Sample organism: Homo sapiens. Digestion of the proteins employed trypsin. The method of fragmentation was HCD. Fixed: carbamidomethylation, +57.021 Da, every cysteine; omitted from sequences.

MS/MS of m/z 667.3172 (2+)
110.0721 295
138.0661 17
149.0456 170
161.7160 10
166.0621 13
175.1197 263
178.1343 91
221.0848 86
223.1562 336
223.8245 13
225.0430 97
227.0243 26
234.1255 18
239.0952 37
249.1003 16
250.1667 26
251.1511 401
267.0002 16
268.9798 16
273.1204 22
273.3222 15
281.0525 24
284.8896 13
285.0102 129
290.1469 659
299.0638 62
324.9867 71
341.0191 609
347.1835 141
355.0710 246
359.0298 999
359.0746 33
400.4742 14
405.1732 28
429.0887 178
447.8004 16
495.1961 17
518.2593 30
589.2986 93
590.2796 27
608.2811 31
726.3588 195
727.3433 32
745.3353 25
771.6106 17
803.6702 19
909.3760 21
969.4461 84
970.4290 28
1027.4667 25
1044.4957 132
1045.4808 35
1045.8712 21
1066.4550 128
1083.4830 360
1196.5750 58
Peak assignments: y(1) 175.1197, y(2) 290.1469, y(3) 405.1732, y(4) 518.2593, y(5) 589.2986, y(6) 726.3588, y(8) 969.4461, y(9) 1083.4830, y(10) 1196.5750, b(2) 251.1511, b(5) 608.2811, b(6) 745.3353, b(9) 1044.4957, y(2)-NH3 273.1204, y(9)-NH3 1066.4550, b(3)-H2O 347.1835, b(5)-H2O 590.2796, b(9)-NH3 1027.4667, a(2) 223.1562, int(NNEH) 495.1961, imm(H) 110.0721
Putative IDs:
1. HLNNEHALDDR (99%)
Formula: C54H84N20O20; Theoretical neutral mass: 1332.6171 Da; Precursor mass error: +2.1 ppm; Matched intensity: 51%; Backbone bonds with an ion: 9 of 10; From protein: Forkhead box protein P2 (FOXP2, O15409); Species: Homo sapiens; Stretches of unproven order: N4-E5